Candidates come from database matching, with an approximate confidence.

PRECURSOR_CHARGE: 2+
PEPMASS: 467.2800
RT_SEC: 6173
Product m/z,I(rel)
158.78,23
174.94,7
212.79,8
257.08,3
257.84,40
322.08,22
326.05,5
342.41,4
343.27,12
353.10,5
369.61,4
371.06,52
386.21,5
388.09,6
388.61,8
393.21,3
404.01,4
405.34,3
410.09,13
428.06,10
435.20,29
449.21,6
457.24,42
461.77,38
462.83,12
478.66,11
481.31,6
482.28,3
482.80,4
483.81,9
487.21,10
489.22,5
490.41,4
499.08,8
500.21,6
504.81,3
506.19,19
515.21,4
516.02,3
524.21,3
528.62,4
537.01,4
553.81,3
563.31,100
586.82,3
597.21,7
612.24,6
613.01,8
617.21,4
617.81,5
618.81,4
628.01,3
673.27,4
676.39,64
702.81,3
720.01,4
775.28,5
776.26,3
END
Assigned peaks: {"174.94": "y1", "322.08": "y2", "435.20": "y3", "506.19": "y4", "563.31": "y5", "676.39": "y6", "775.28": "y7", "388.09": "y7(2+)", "158.78": "b2", "257.84": "b3", "371.06": "b4", "428.06": "b5", "499.08": "b6", "612.24": "b7", "489.22": "y4-NH3", "353.10": "b4-H2O", "410.09": "b5-H2O"}
Possible peptides:
1. TGVLGAIFR: almost certain
PTMs: none
Theoretical neutral mass: 932.5444 Da
Cleavages seen: 7 of 8
Organism: Desulfobacula toluolica
Observed mass: 932.545 Da
Residues the ladder does not order: T1-G2

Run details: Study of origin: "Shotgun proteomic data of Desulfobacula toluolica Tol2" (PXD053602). The sample analysed here came from Desulfobacula toluolica Tol2. Sample details: strain: Tol2; material: cells. The digest was prepared with trypsin. Measurements were performed with Bruker Daltonics amaZon series as the instrument. MS2 resolution: low (0.5 m/z tolerance).